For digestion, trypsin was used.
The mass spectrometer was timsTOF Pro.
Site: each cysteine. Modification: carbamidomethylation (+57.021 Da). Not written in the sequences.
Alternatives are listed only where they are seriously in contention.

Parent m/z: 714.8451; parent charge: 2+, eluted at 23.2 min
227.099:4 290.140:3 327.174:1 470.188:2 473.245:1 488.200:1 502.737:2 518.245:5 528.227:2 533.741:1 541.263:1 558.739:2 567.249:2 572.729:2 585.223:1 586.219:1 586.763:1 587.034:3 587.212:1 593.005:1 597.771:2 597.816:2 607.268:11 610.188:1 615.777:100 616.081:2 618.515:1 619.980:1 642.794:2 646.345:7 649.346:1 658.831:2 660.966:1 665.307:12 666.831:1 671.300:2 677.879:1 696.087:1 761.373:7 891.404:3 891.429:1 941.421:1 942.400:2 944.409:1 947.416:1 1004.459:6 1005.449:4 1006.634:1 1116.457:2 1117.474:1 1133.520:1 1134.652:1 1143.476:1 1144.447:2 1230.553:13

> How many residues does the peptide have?
It has 12 residues.

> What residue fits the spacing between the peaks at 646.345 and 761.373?
The residue matching the gap of 115.028 is aspartate (D), residue mass 115.027.

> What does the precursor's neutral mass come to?
1427.676 Da, where the mass equals 2 times (m/z − 1.00728).

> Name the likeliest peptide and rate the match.
VVPENEDKVEDR (almost certain)

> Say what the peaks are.
290.140	y2
518.245	y4
646.345	y5
761.373	y6
1004.459	y8
502.737	y8++
1133.520	y9
567.249	y9++
1230.553	y10
615.777	y10++
665.307	y11++
1116.457	y9-NH3
558.739	y9-NH3++
607.268	y10-NH3++
227.099	int. PE

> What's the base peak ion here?
Ion y10++ is the peak at m/z 615.777: the last 10 residues (PENEDKVEDR), charge 2+.

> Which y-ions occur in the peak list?
y2, y4, y5, y6, y8, y9, y10 and y11.

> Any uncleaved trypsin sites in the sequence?
After K8; 1 in total.

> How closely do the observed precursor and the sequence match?
Calculation gives m/z 714.8519, hence an error of -9.5 ppm.